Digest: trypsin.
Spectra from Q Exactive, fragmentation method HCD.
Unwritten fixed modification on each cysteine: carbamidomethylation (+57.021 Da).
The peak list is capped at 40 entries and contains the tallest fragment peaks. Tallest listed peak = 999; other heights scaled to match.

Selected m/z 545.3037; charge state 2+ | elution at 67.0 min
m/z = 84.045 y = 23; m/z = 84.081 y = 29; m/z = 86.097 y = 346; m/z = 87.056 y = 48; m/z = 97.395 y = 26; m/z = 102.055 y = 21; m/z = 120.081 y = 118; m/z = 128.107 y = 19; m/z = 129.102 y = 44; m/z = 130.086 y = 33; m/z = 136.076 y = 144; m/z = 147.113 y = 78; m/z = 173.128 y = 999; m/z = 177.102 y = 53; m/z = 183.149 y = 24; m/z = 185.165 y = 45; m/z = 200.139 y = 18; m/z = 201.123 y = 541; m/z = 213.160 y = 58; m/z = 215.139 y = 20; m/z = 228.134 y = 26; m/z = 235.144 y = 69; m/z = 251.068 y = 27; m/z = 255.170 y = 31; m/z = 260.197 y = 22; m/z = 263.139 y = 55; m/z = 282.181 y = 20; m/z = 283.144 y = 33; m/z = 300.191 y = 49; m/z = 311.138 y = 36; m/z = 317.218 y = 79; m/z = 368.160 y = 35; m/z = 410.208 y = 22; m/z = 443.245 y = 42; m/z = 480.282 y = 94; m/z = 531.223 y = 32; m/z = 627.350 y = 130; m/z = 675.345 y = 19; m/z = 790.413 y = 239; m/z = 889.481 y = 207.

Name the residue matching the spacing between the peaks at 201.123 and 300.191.
Between the peaks lies a gap of 99.068, matching valine (V), for which the residue mass is 99.068.

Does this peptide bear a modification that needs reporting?
None.

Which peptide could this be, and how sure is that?
#1 SLVYFYGIK 99%

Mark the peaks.
147.113 = y1 +K | 260.197 = y2 +I | 317.218 = y3 +G | 480.282 = y4 +Y | 627.350 = y5 +F | 790.413 = y6 +Y | 889.481 = y7 +V | 201.123 = b2 +SL | 300.191 = b3 +V | 129.102 = y1-H2O | 130.086 = y1-NH3 | 282.181 = b3-H2O | 173.128 = a2 | 185.165 = internal LV-CO | 213.160 = internal LV | 235.144 = internal VY-CO | 263.139 = internal VY | 283.144 = internal YF-CO | 311.138 = internal YF | 368.160 = internal FYG | 410.208 = internal VYF | 531.223 = internal YFYG | 84.081 = Imm-K-NH3 | 86.097 = Imm-L/I | 120.081 = Imm-F | 136.076 = Imm-Y

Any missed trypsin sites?
No site was missed.

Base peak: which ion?
m/z 173.128 is assigned as a2, that is, the first 2 residues (SL), charge 1+, minus CO.